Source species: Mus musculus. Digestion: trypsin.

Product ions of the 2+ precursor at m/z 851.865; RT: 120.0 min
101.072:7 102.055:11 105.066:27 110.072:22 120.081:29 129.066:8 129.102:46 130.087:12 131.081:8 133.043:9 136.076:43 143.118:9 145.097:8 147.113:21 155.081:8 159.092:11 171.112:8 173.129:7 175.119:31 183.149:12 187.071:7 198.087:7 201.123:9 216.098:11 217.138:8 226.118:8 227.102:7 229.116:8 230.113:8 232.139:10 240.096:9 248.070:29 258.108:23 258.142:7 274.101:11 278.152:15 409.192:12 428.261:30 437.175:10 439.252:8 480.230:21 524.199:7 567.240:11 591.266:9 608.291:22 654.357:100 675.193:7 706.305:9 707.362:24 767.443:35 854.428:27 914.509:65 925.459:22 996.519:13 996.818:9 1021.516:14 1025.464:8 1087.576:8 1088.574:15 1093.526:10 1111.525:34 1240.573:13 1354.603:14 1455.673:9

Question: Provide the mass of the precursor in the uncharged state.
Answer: 1701.715 Da, from (m/z − 1.00728) × 2.

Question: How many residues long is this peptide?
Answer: Number of residues: 15.

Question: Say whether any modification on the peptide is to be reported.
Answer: Yes, as follows: carbamidomethylation on C2 and formylation on S6.

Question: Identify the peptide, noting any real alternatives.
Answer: SC(+57.02)TNES(+27.99)AAFVQAMMK [high]

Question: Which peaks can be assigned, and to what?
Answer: 147.113 [y1]; 278.152 [y2]; 409.192 [y3]; 480.230 [y4]; 608.291 [y5]; 707.362 [y6]; 854.428 [y7]; 925.459 [y8]; 996.519 [y9]; 1111.525 [y10]; 1240.573 [y11]; 1354.603 [y12]; 1455.673 [y13]; 248.070 [b2]; 129.102 [y1-18]; 130.087 [y1-17]; 591.266 [y5-17]; 1093.526 [y10-18]; 240.096 [int(S(+27.99)AA-18)]; 258.108 [int(S(+27.99)AA)]; 101.072 [imm(Q)]; 102.055 [imm(E)]; 120.081 [imm(F)]; 133.043 [imm(C(cam))]

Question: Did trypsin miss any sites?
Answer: Count: 0.

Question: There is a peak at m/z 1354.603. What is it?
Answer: The signal at m/z 1354.603 is annotated y12: the last 12 residues (NESAAFVQAMMK), charge 1+.

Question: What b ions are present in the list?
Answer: b2.